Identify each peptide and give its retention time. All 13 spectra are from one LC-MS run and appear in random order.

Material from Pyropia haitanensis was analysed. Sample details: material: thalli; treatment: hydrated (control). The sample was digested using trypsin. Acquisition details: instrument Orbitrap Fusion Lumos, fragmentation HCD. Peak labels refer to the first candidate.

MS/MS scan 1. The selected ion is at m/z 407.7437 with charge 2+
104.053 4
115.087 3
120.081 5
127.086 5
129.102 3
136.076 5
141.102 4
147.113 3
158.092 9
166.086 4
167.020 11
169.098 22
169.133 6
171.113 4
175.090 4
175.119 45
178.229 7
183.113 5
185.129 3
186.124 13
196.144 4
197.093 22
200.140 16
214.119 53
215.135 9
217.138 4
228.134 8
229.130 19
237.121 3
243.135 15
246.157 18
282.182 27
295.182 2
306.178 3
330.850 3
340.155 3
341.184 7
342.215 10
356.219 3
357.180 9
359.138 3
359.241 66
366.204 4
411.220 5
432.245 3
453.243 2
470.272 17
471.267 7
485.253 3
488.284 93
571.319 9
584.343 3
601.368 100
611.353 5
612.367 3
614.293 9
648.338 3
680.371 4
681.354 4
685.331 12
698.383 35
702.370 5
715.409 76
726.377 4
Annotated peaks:
- 175.119: y1+ +R
- 246.157: y2+ +A
- 359.241: y3+ +I
- 488.284: y4+ +E
- 601.368: y5+ +I
- 715.409: y6+ +N
- 214.119: b2+ +VN
- 158.092: y1-NH3+
- 229.130: y2-NH3+
- 342.215: y3-NH3+
- 470.272: y4-H2O+
- 584.343: y5-NH3+
- 698.383: y6-NH3+
- 197.093: b2-NH3+
- 186.124: a2+
- 185.129: internal IA
- 200.140: internal NI-CO
- 228.134: internal NI
- 243.135: internal IE
- 356.219: internal IEI
- 357.180: internal NIE
Top hit: VNIEIAR (0.99)
Elution time: 21.1 minutes

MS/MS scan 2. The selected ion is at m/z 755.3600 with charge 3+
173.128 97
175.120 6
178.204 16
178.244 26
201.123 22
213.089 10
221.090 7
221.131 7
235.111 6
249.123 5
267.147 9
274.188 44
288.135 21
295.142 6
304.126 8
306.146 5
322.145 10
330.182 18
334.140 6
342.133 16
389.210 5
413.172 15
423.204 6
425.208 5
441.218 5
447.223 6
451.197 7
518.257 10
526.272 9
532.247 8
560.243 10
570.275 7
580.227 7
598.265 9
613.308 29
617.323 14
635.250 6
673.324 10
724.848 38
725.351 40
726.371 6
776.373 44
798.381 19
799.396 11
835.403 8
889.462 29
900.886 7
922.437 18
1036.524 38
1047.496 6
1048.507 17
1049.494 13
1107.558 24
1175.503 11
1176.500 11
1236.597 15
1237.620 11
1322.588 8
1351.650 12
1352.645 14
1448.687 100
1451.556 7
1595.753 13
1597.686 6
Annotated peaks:
- 175.120: y1+ +R
- 274.188: y2+ +V
- 389.210: y3+ +D
- 526.272: y4+ +H
- 613.308: y5+ +S
- 776.373: y6+ +Y
- 889.462: y7+ +L
- 1036.524: y8+ +F
- 1107.558: y9+ +A
- 1236.597: y10+ +E
- 1351.650: y11+ +D
- 1448.687: y12+ +P
- 724.848: y12++
- 1595.753: y13+ +F
- 798.381: y13++
- 922.437: y15++ +TF
- 201.123: b2+ +SI
- 173.128: a2+
- 213.089: internal PD
- 221.131: internal TF-CO
- 249.123: internal TF
- 288.135: internal GTF-H2O
- 295.142: internal FF
- 306.146: internal GTF
- 342.133: internal PDE
- 673.324: internal PDEAFL
- 725.351: y12++ 13C
- 1352.645: y11+ 13C
Top hit: SIYGTFFPDEAFLYSHDVR (0.99)
Elution time: 55.4 minutes

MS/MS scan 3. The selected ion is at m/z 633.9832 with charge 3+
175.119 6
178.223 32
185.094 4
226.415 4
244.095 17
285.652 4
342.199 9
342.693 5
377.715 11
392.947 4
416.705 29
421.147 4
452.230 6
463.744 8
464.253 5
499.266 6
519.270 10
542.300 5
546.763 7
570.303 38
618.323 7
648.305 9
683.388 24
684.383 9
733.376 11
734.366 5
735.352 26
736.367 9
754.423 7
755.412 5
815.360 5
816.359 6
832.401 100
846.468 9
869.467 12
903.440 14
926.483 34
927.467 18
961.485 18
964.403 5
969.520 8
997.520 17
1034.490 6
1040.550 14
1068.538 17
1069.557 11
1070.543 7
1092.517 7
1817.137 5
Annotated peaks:
- 175.119: y1+ +R
- 519.270: y4+ +AWS
- 648.305: y5+ +E
- 735.352: y6+ +S
- 832.401: y7+ +P
- 416.705: y7++
- 903.440: y8+ +A
- 452.230: y8++
- 499.266: b4+
- 570.303: b5+ +A
- 285.652: b5++
- 683.388: b6+ +I
- 342.199: b6++
- 754.423: b7+ +A
- 377.715: b7++
- 869.467: b8+ +D
- 926.483: b9+ +G
- 463.744: b9++
- 997.520: b10+ +A
- 1068.538: b11+ +A
- 815.360: y7-NH3+
- 969.520: a10+
- 1040.550: a11+
- 185.094: internal PS
- 244.095: internal EN
Top hit: RVENAIADGAAPSEAWSR (0.99)
Elution time: 25.9 minutes

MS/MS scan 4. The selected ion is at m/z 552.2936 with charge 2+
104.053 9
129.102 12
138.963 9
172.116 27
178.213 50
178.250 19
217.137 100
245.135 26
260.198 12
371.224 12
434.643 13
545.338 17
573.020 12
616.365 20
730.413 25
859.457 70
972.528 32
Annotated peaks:
- 260.198: y2+ +LK
- 545.338: y5+ +GVE
- 616.365: y6+ +A
- 730.413: y7+ +N
- 859.457: y8+ +E
- 972.528: y9+ +L
- 245.135: b2+ +ML
- 129.102: y1-H2O+
- 371.224: y3-H2O+
- 217.137: a2+
- 104.053: imm(M)
Top hit: MLENAGVELK (0.99)
Elution time: 25.4 minutes

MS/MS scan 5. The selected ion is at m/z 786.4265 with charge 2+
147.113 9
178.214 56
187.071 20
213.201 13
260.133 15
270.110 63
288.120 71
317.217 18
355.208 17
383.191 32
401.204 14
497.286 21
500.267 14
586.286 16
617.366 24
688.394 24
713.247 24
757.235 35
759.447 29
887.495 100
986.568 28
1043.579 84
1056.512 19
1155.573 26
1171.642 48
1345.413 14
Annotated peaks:
- 147.113: y1+ +K
- 317.217: y3+ +AV
- 617.366: y7+
- 688.394: y8+ +A
- 759.447: y9+ +A
- 887.495: y11+ +GA
- 986.568: y12+ +V
- 1043.579: y13+ +G
- 1171.642: y14+ +Q
- 187.071: b2+ +DA
- 288.120: b3+ +T
- 401.204: b4+ +I
- 586.286: b6+ +QG
- 270.110: b3-H2O+
- 383.191: b4-H2O+
Top hit: DATIQGVGAAAGTAAAVK (0.99)
Elution time: 28.5 minutes

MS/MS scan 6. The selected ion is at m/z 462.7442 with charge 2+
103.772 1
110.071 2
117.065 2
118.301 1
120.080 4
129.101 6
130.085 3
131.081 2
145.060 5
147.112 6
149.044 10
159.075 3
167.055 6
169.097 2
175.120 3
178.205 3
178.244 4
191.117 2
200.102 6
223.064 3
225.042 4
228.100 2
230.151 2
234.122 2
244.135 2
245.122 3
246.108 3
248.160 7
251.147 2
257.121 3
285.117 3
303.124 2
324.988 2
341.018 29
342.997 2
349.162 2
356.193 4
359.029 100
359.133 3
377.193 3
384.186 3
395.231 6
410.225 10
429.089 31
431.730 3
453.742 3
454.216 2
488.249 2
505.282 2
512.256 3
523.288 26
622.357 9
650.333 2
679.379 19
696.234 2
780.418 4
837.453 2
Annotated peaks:
- 147.112: y1+ +K
- 248.160: y2+ +T
- 395.231: y3+ +F
- 523.288: y5+ +GA
- 622.357: y6+ +V
- 679.379: y7+ +G
- 780.418: y8+ +T
- 837.453: y9+ +G
- 145.060: b2+ +SG
- 246.108: b3+ +T
- 303.124: b4+ +G
- 129.101: y1-H2O+
- 130.085: y1-NH3+
- 230.151: y2-H2O+
- 505.282: y5-H2O+
- 410.225: y9-H2O++
- 228.100: b3-H2O+
- 285.117: b4-H2O+
- 384.186: b5-H2O+
- 512.256: b7-H2O+
- 117.065: a2+
- 453.742: parent-H2O++
- 120.080: imm(F)
Top hit: SGTGVGAFTK (0.99)
Elution time: 15.3 minutes

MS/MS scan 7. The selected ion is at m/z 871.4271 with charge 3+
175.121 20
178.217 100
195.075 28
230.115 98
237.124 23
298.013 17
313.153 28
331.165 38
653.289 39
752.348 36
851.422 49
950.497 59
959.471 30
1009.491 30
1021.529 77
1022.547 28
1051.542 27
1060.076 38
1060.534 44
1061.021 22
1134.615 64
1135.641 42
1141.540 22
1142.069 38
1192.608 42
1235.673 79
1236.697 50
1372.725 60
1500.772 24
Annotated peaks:
- 175.121: y1+ +R
- 653.289: y5+
- 752.348: y6+ +V
- 851.422: y7+ +V
- 950.497: y8+ +V
- 1021.529: y9+ +A
- 1134.615: y10+ +L
- 1235.673: y11+ +T
- 1372.725: y12+ +H
- 1500.772: y13+ +Q
- 1009.491: y18++
- 1141.540: y20++ +YT
- 230.115: b2+ +TQ
- 331.165: b3+ +T
- 313.153: b3-H2O+
Top hit: TQTYTTTSNNQHTLAVVVYEGER (0.99)
Elution time: 32.4 minutes

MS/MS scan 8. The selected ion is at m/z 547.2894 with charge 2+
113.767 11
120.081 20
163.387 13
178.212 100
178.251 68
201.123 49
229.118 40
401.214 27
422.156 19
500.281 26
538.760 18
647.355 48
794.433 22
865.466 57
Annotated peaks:
- 401.214: y3+ +PER
- 500.281: y4+ +V
- 647.355: y5+ +F
- 794.433: y6+ +F
- 865.466: y7+ +A
- 229.118: b2+ +VE
- 201.123: a2+
- 120.081: imm(F)
Top hit: VEAFFVPER (0.99)
Elution time: 39.0 minutes

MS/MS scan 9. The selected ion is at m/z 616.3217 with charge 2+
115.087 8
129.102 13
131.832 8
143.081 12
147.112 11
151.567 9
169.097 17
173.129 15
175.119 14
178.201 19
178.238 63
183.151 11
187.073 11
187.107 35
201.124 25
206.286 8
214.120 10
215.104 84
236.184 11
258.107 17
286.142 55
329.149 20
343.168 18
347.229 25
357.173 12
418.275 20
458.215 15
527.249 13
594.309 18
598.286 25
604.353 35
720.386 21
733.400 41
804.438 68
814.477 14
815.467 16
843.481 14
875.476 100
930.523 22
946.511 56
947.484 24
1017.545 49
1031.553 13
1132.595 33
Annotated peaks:
- 147.112: y1+ +K
- 347.229: y3+ +SL
- 418.275: y4+ +A
- 604.353: y5+ +W
- 733.400: y6+ +E
- 804.438: y7+ +A
- 875.476: y8+ +A
- 946.511: y9+ +A
- 1017.545: y10+ +A
- 1132.595: y11+ +D
- 215.104: b2+ +VD
- 286.142: b3+ +A
- 357.173: b4+ +A
- 129.102: y1-H2O+
- 187.107: a2+
- 115.087: internal AA-CO
- 143.081: internal AA
- 173.129: internal SL-CO
- 187.073: internal DA
- 201.124: internal SL
- 214.120: internal AAA
- 329.149: internal DAAA
Top hit: VDAAAAEWASLK (0.99)
Elution time: 35.1 minutes

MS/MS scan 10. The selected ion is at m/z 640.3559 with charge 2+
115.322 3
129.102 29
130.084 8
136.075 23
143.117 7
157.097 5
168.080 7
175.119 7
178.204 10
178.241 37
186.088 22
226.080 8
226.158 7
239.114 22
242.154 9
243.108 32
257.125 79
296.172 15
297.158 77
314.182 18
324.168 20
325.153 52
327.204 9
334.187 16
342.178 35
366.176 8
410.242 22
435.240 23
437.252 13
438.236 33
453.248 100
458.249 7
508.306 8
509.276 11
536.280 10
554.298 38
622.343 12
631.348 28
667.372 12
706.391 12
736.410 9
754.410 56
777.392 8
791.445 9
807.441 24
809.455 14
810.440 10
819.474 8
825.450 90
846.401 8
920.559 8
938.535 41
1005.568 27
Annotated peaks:
- 257.125: y2+ +HT
- 453.248: y4+ +PV
- 554.298: y5+ +T
- 667.372: y6+ +I
- 334.187: y6++
- 754.410: y7+ +S
- 825.450: y8+ +A
- 938.535: y9+ +I
- 186.088: b2+ +QG
- 243.108: b3+ +G
- 342.178: b4+ +V
- 239.114: y2-H2O+
- 435.240: y4-H2O+
- 536.280: y5-H2O+
- 736.410: y7-H2O+
- 807.441: y8-H2O+
- 168.080: b2-H2O+
- 226.080: b3-NH3+
- 324.168: b4-H2O+
- 325.153: b4-NH3+
- 437.252: b5-H2O+
- 438.236: b5-NH3+
- 509.276: b6-NH3+
- 809.455: b9-H2O+
- 810.440: b9-NH3+
- 1005.568: b11-H2O+
- 314.182: a4+
- 631.348: parent-H2O++
- 129.102: internal GV-CO
- 157.097: internal GV
- 327.204: internal GGVI
Top hit: QGGVIASITPVHT (0.99)
Elution time: 33.9 minutes

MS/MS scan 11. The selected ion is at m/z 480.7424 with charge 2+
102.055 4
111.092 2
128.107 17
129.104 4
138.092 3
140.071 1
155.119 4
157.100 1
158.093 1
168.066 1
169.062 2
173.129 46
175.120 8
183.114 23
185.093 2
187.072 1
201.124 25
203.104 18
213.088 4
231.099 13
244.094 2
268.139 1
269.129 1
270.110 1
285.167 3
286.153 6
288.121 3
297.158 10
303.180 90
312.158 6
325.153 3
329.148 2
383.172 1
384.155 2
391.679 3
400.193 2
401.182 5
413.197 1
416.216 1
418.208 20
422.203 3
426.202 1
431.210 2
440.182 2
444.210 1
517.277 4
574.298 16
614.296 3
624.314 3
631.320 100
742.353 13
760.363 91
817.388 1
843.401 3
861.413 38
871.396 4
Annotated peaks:
- 175.120: y1+ +R
- 303.180: y2+ +Q
- 418.208: y3+ +D
- 517.277: y4+ +V
- 574.298: y5+ +G
- 631.320: y6+ +G
- 760.363: y7+ +E
- 861.413: y8+ +T
- 431.210: y8++
- 201.124: b2+ +VT
- 444.210: b5+ +EGG
- 158.093: y1-NH3+
- 285.167: y2-H2O+
- 286.153: y2-NH3+
- 400.193: y3-H2O+
- 401.182: y3-NH3+
- 614.296: y6-NH3+
- 742.353: y7-H2O+
- 843.401: y8-H2O+
- 422.203: y8-H2O++
- 183.114: b2-H2O+
- 312.158: b3-H2O+
- 426.202: b5-H2O+
- 173.129: a2+
- 416.216: a5+
- 129.104: internal GV-CO
- 157.100: internal GV
- 169.062: internal EG-H2O
- 187.072: internal EG
- 203.104: internal TE-CO
- 213.088: internal TE-H2O
- 231.099: internal TE
- 244.094: internal DQ
- 270.110: internal TEG-H2O
- 288.121: internal TEG
- 329.148: internal GGVD
- 102.055: imm(E)
Top hit: VTEGGVDQR (0.99)
Elution time: 7.5 minutes

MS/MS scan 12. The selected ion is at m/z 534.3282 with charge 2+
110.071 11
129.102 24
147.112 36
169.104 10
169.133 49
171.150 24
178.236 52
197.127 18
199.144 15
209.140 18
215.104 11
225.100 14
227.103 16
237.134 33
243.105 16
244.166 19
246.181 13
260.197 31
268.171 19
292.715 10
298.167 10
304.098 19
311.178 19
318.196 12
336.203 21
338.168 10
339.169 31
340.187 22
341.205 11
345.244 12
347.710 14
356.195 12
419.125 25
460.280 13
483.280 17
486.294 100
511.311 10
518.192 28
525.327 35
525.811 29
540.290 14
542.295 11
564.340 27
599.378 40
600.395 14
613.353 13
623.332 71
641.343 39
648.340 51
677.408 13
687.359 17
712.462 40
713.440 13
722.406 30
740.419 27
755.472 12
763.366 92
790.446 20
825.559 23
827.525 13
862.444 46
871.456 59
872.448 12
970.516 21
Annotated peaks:
- 147.112: y1+ +K
- 260.197: y2+ +I
- 486.294: y4+ +PE
- 599.378: y5+ +L
- 712.462: y6+ +L
- 825.559: y7+ +I
- 243.105: b2+ +QN
- 356.195: b3+ +I
- 129.102: y1-H2O+
- 225.100: b2-H2O+
- 339.169: b3-NH3+
- 564.340: b5-H2O+
- 790.446: b7-H2O+
- 525.327: parent-H2O++
- 525.811: parent-NH3++
- 340.187: internal LPE
Top hit: QNILLPEIK (0.99)
Elution time: 42.3 minutes

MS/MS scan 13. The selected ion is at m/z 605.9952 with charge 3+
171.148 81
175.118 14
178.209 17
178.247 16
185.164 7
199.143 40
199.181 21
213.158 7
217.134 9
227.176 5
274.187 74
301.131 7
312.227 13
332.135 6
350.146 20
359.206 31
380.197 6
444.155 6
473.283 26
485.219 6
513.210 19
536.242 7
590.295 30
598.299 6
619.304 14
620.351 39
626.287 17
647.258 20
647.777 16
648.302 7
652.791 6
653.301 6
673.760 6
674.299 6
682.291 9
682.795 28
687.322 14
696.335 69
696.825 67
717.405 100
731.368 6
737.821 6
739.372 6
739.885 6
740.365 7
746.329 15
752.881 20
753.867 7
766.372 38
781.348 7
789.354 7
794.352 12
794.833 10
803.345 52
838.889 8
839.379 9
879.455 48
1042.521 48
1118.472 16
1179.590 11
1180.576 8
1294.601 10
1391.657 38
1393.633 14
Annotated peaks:
- 175.118: y1+ +R
- 274.187: y2+ +V
- 619.304: y5+ +TED
- 766.372: y6+ +F
- 879.455: y7+ +I
- 1042.521: y8+ +Y
- 1179.590: y9+ +H
- 590.295: y9++
- 1294.601: y10+ +D
- 1391.657: y11+ +P
- 696.335: y11++
- 752.881: y12++ +I
- 199.143: b2+ +VV
- 312.227: b3+ +I
- 687.322: y11-H2O++
- 171.148: a2+
- 185.164: internal VI-CO
- 199.181: internal II-CO
- 213.158: internal VI
- 227.176: internal II
- 301.131: internal HY
- 350.146: internal PDH
- 513.210: internal PDHY
Top hit: VVIIPDHYIFTEDVR (0.99)
Elution time: 48.0 minutes